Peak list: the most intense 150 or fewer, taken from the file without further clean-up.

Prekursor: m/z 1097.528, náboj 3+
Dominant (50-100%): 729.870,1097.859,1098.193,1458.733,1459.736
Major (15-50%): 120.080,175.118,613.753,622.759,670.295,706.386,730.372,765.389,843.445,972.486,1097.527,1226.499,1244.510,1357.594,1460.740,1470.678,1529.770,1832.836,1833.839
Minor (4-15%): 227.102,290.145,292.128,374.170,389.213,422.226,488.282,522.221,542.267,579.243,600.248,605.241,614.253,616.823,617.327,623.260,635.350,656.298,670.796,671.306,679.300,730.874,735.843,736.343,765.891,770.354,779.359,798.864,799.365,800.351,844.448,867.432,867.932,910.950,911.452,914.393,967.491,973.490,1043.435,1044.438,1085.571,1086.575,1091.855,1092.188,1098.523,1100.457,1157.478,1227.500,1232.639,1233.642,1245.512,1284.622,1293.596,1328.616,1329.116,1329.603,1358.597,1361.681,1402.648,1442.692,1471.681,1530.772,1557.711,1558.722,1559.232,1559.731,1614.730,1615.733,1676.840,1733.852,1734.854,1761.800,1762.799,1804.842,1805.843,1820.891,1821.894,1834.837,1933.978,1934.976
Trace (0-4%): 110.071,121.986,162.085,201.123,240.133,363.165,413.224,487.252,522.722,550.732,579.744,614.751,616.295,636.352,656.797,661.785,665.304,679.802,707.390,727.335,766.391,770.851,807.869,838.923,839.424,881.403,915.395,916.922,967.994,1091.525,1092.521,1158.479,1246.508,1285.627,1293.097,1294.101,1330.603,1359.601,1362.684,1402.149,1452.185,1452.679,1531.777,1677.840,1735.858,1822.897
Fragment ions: 110.071 [imm(H)] | 120.080 [imm(F)] | 175.118 [y1] | 201.123 [internal-SI] | 227.102 [internal-PE] | 290.145 [y2] | 292.128 [internal-SGF] | 363.165 [internal-SGFA] | 374.170 [internal-PEF] | 389.213 [y3] | 413.224 [b3] | 422.226 [y7^2] | 487.252 [internal-PEFL] | 488.282 [y4] | 522.221 [b8^2] | 522.722 [b8^2+i] | 542.267 [b4] | 550.732 [b9^2] | 579.243 [b10^2] | 579.744 [b10^2+i] | 613.753 [b11-H2O^2] | 614.253 [b11-H2O^2+i] | 614.751 [b11-H2O^2+2i] | 616.295 [internal-PEFLE] | 616.823 [y10^2] | 617.327 [y10^2+i] | 622.759 [b11^2] | 623.260 [b11^2+i] | 635.350 [y5] | 636.352 [y5+i] | 670.295 [b12-H2O^2] | 670.796 [b12-H2O^2+i] | 679.300 [b12^2] | 679.802 [b12^2+i] | 706.386 [y6] | 707.390 [y6+i] | 727.335 [b13-NH3^2] | 729.870 [y12^2] | 730.372 [y12^2+i] | 730.874 [y12^2+2i] | 735.843 [b13^2] | 736.343 [b13^2+i] | 765.389 [y13^2] | 765.891 [y13^2+i] | 766.391 [y13^2+2i] | 770.354 [b14-H2O^2] | 770.851 [b14-H2O^2+i] | 779.359 [b14^2] | 798.864 [b15-H2O^2] | 799.365 [b15-H2O^2+i] | 800.351 [b6] | 807.869 [b15^2] | 838.923 [y14^2] | 839.424 [y14^2+i] | 843.445 [y7] | 844.448 [y7+i] | 867.432 [y15^2] | 867.932 [y15^2+i] | 881.403 [b16^2] | 910.950 [y16^2] | 911.452 [y16^2+i] | 914.393 [b7] | 915.395 [b7+i] | 916.922 [b17^2] | 967.491 [y17^2] | 967.994 [y17^2+i] | 972.486 [y8] | 973.490 [y8+i] | 1043.435 [b8] | 1044.438 [b8+i] | 1085.571 [y9] | 1086.575 [y9+i] | 1091.525 [precursor-H2O^3] | 1091.855 [precursor-H2O^3+i] | 1092.188 [precursor-H2O^3+2i] | 1092.521 [precursor-H2O^3+3i] | 1097.527 [precursor^3] | 1097.859 [precursor^3+i] | 1098.193 [precursor^3+2i] | 1098.523 [precursor^3+3i] | 1100.457 [b9] | 1157.478 [b10] | 1158.479 [b10+i] | 1226.499 [b11-H2O] | 1227.500 [b11-H2O+i] | 1232.639 [y10] | 1233.642 [y10+i] | 1244.510 [b11] | 1245.512 [b11+i] | 1246.508 [b11+2i] | 1293.097 [b23^2] | 1293.596 [b23^2+i] | 1294.101 [b23^2+2i] | 1328.616 [b24^2] | 1329.116 [b24^2+i] | 1329.603 [a12] | 1330.603 [a12+i] | 1357.594 [b12] | 1358.597 [b12+i] | 1359.601 [b12+2i] | 1361.681 [y11] | 1362.684 [y11+i] | 1402.149 [b25^2] | 1402.648 [b25^2+i] | 1442.692 [a13] | 1458.733 [y12] | 1459.736 [y12+i] | 1460.740 [y12+2i] | 1470.678 [b13] | 1471.681 [b13+i] | 1529.770 [y13] | 1530.772 [y13+i] | 1531.777 [y13+2i] | 1557.711 [b14] | 1558.722 [b28^2] | 1559.232 [b28^2+i] | 1559.731 [b28^2+2i] | 1614.730 [b15] | 1615.733 [b15+i] | 1676.840 [y14] | 1677.840 [y14+i] | 1733.852 [y15] | 1734.854 [y15+i] | 1735.858 [y15+2i] | 1761.800 [b16] | 1762.799 [b16+i] | 1804.842 [a17] | 1805.843 [a17+i] | 1820.891 [y16] | 1821.894 [y16+i] | 1822.897 [y16+2i] | 1832.836 [b17] | 1833.839 [b17+i] | 1834.837 [b17+2i] | 1933.978 [y17] | 1934.976 [y17+i]
Possible sequences:
- RQQEEENEGGSILSGFAPEFLEHAFVVDR [99%]
Modifications: none; Calculated monoisotopic mass: 3289.5640 Da; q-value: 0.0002; Protein match: Glycinin G3 (GY3, P11828); Order not fixed by the main ion series: R1-Q3

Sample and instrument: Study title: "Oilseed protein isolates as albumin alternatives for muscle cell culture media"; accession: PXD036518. Conditions of this sample: organism: Glycine max; material: soybean protein isolate; extract: alkaline extraction, acid precipitation, soluble at pH 7.2, ultrafiltration 3 kDa. The protease used was trypsin. Run on Orbitrap Exploris 480, fragmented with HCD.